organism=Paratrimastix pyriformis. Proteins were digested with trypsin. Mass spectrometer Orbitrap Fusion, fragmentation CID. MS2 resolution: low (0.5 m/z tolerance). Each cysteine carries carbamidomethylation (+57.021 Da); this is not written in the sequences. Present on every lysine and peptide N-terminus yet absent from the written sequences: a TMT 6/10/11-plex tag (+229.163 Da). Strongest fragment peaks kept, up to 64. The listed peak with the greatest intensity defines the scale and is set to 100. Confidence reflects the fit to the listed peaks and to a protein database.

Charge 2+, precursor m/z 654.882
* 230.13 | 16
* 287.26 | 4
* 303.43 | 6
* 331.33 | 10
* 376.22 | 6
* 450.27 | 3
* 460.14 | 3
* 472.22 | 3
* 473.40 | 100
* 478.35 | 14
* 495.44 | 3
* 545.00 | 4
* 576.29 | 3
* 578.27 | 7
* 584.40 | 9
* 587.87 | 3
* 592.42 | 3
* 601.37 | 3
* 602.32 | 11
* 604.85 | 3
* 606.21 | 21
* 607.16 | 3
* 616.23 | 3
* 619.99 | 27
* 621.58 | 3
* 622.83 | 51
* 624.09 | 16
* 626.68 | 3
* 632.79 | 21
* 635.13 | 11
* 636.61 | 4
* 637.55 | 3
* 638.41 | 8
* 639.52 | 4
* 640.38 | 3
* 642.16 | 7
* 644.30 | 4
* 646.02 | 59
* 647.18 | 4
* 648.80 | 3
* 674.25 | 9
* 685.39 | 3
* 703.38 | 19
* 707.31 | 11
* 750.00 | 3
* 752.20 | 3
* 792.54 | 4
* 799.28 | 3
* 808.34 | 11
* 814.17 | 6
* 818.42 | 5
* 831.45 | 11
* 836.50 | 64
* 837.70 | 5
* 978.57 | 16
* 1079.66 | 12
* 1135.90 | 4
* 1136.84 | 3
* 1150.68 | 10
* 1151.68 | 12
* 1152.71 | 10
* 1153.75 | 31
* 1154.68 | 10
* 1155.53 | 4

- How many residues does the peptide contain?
  7 residues in total.

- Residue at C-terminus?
  K (lysine).

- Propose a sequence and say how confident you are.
  TFQTEPK - very strong, 99%

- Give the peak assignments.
  y1: 376.22
y2: 473.40
y3: 602.32
y4: 703.38
y5: 831.45
y6: 978.57
b1: 331.33
b2: 478.35
b3: 606.21
b4: 707.31
b5: 836.50
y3-H2O: 584.40
y4-H2O: 685.39
b2-H2O: 460.14
b5-H2O: 818.42
a2: 450.27
a3: 578.27
p-H2O 2+: 646.02
b3 M+1: 607.16